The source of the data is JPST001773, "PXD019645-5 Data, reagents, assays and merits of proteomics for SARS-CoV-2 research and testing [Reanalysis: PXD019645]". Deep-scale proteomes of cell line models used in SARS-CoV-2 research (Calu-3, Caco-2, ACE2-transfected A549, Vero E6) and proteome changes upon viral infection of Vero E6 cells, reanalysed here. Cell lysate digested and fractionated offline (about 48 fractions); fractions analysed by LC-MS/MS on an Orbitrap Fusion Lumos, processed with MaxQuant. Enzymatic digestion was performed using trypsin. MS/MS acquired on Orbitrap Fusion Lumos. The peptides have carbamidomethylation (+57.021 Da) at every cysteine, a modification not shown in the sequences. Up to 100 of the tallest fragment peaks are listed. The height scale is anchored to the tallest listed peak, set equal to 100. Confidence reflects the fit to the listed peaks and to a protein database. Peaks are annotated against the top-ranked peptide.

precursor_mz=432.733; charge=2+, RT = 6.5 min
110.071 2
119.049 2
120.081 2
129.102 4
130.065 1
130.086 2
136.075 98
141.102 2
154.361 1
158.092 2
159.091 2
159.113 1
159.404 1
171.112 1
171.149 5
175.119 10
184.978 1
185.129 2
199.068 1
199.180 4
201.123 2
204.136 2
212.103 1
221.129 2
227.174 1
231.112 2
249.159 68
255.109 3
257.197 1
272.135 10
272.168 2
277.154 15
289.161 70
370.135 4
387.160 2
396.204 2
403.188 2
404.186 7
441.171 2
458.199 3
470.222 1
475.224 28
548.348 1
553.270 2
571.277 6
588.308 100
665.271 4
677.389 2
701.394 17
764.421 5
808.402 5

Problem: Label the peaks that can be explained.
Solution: {"y1 +R": 175.12, "y2 +N": 289.16, "y3 +D": 404.19, "y4 +A": 475.22, "y5 +L": 588.31, "y6 +L": 701.39, "b2 +YL": 277.15, "y1-NH3": 158.09, "y2-NH3": 272.14, "y3-NH3": 387.16, "y4-NH3": 458.20, "y5-NH3": 571.28, "a2": 249.16, "int(LA)": 185.13, "int(LL-CO)": 199.18, "int(LL)": 227.17, "imm. Y": 136.08}

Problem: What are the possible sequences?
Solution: YLLADNR
Chance of being right: 0.99

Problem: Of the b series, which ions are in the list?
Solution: b2.

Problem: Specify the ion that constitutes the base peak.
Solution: mz=588.308; ion=y5; description=the last 5 residues (LADNR), charge 1+

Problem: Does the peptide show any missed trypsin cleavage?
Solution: There are none.